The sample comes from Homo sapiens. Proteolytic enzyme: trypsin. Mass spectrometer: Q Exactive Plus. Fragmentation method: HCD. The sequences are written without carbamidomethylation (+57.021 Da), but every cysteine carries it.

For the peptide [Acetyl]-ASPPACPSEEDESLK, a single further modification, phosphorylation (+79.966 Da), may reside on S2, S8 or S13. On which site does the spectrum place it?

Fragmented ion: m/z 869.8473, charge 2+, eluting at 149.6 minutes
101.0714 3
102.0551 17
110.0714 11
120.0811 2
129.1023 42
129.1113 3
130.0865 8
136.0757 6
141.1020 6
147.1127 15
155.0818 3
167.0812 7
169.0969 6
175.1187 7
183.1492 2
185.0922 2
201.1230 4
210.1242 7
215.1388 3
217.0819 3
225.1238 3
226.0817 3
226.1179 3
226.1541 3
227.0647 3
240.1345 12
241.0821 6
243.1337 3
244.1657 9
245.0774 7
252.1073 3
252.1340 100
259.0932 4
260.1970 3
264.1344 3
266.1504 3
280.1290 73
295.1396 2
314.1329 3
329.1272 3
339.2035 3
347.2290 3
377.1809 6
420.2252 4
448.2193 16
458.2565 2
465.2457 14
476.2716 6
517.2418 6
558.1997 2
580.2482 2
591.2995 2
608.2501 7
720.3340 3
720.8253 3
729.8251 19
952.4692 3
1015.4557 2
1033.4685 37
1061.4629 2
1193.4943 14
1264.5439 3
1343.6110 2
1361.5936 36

With the modification at S2, the peptide reads [Acetyl]-AS[Phospho]PPACPSEEDESLK. S2 fits y13++ at 729.8251, y9 at 1033.4685 and y12 at 1361.5936; the alternative, S8, fails to. Judged by y13++ at 729.8251, y9 at 1033.4685 and y12 at 1361.5936, the fit is to S2 and not to S13.

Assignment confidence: 99%
Fragment annotation:
- imm. E, 102.0551
- y1-H2O, 129.1023
- y1-NH3, 130.0865
- int PA-CO, 141.1020
- y1, 147.1127
- int PS-H2O, 167.0812
- int PA, 169.0969
- int PS, 185.0922
- int SL, 201.1230
- int SE, 217.0819
- int ED-H2O, 227.0647
- int EE-H2O, 241.0821
- int ED, 245.0774
- int EE, 259.0932
- y2, 260.1970
- int PPA, 266.1504
- b3-H3PO4, 280.1290
- int PSE, 314.1329
- int PAC, 329.1272
- y3, 347.2290
- b4-H3PO4, 377.1809
- b5-H3PO4, 448.2193
- y4-H2O, 458.2565
- y4, 476.2716
- y9++, 517.2418
- y5, 591.2995
- b6-H3PO4, 608.2501
- y13-H2O++, 720.8253
- y13++, 729.8251
- y9-H2O, 1015.4557
- y9, 1033.4685
- y10, 1193.4943
- y11, 1264.5439
- y12, 1361.5936